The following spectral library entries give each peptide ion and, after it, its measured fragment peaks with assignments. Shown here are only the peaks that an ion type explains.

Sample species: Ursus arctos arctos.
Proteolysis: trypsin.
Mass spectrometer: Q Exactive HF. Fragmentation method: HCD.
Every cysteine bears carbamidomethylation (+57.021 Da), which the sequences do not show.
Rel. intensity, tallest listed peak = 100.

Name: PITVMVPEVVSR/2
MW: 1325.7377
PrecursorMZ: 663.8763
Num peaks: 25
102.055 10 Imm-E
173.128 20 internal TV-CO
175.119 13 y1
183.149 90 a2
201.123 13 internal TV
211.144 39 b2
215.139 7 internal IT
227.102 10 internal PE
294.181 24 b3-H2O
312.191 34 b3
326.173 6 internal VPE
332.161 10 internal TVM
383.264 4 a4
393.249 15 b4-H2O
411.260 15 b4
460.292 10 y4
524.288 6 b5-H2O
542.301 10 b5
669.357 7 y6-NH3
686.383 94 y6
785.451 34 y7
916.492 65 y8
1015.561 34 y9
1116.609 100 y10
1229.690 6 y11
P(correct): 0.99

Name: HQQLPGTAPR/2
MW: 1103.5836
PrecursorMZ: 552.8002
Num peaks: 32
84.045 3 Imm-Q-NH3
86.097 22 Imm-L/I
101.072 6 Imm-Q
110.072 100 Imm-H
175.120 9 y1
248.115 9 b2-H2O
249.099 26 b2-NH3
255.147 11 y2-NH3
257.126 7 internal QQ
266.126 42 b2
272.173 7 y2
299.670 8 y6++
343.210 3 y3
370.209 3 internal QQL
376.174 21 b3-H2O
394.185 13 b3
475.267 11 y9-H2O++
479.275 6 a4
501.280 5 y5
507.269 13 b4
543.794 3 parent-H2O++
544.285 3 parent-NH3++
581.308 6 y6-NH3
598.333 84 y6
711.417 29 y7
821.465 7 y8-H2O
822.451 12 y8-NH3
833.428 2 b8
839.476 65 y8
949.520 3 y9-H2O
950.509 8 y9-NH3
967.536 36 y9
P(correct): 0.99